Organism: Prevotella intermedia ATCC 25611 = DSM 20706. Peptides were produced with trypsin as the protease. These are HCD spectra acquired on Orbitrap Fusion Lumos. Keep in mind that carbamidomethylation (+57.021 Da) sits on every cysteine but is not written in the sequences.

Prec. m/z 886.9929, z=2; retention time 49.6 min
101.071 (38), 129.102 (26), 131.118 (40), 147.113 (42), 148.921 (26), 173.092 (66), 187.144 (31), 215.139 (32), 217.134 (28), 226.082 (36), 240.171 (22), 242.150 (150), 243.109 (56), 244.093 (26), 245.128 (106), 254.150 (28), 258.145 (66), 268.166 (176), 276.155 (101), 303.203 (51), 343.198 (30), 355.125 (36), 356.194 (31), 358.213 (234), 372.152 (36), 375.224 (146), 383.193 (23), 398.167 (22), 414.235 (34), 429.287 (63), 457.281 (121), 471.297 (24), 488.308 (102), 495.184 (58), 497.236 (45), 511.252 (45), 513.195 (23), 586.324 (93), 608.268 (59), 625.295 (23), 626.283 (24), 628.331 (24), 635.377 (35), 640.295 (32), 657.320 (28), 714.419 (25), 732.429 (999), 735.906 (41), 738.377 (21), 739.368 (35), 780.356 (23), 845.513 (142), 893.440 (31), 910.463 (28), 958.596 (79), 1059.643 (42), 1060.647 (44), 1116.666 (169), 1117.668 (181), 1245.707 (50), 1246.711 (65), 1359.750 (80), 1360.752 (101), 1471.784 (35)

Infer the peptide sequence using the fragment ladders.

Charge 2+ and m/z 886.9929 put the neutral mass of the precursor at 1771.971 Da.

y series read C-terminus first; origin at water plus a proton (19.018):
y1 147.113: +128.095 = K
y2 276.155: +129.042 = E
y3 375.224: +99.069 = V
y4 488.308: +113.084 = L/I
y5 635.377: +147.069 = F
y6 732.429: +97.052 = P
y7 845.513: +113.084 = L/I
y8 958.596: +113.083 = L/I
y9 1059.643: +101.047 = T
y10 1116.666: +57.023 = G
y11 1245.707: +129.041 = E
y12 1359.750: +114.043 = N
Subtract the last y ion from the whole peptide (MH+): 413.23 = a gap (residues unknown)

b ions in order from the N-terminus, measured from a proton (1.007):
b2 173.092: +172.085 = tentatively A + T, order unknown
b4 414.235: +241.143 = tentatively L/I + Q, order unknown
b6 657.320: +243.085 = tentatively D + Q, or E + N, or G + W, order unknown

The steps fix <gap 172.085><gap 241.143>NEGTLLPFLVEK, where a mass stands for residues that they leave open. L is written for L/I.

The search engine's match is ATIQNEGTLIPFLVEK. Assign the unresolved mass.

The gap of 172.085 is AT, calculated 172.085.
The gap of 241.143 is IQ, calculated 241.143.
Calculated mass 1771.972 Da; observed 1771.971 Da.

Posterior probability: 99%
What each peak is: 147.113: y1 +K, 276.155: y2 +E, 375.224: y3 +V, 488.308: y4 +L, 635.377: y5 +F, 732.429: y6 +P, 845.513: y7 +I, 958.596: y8 +L, 1059.643: y9 +T, 1116.666: y10 +G, 1245.707: y11 +E, 1359.750: y12 +N, 173.092: b2 +AT, 414.235: b4 +IQ, 657.320: b6 +NE, 129.102: y1-H2O, 258.145: y2-H2O, 714.419: y6-H2O, 268.166: b3-H2O, 511.252: b5-NH3, 640.295: b6-NH3, 910.463: b9-H2O, 187.144: int TI-CO, 215.139: int TI, 217.134: int PF-CO, 226.082: int NE-H2O, 242.150: int IQ, 243.109: int QN, 244.093: int NE, 245.128: int PF, 343.198: int TIQ, 356.194: int IQN, 358.213: int IPF, 372.152: int QNE, 457.281: int PFLV, 471.297: int LIPF, 586.324: int PFLVE, 101.071: imm. Q, 1060.647: y9 isotope, 1117.668: y10 isotope, 1246.711: y11 isotope, 1360.752: y12 isotope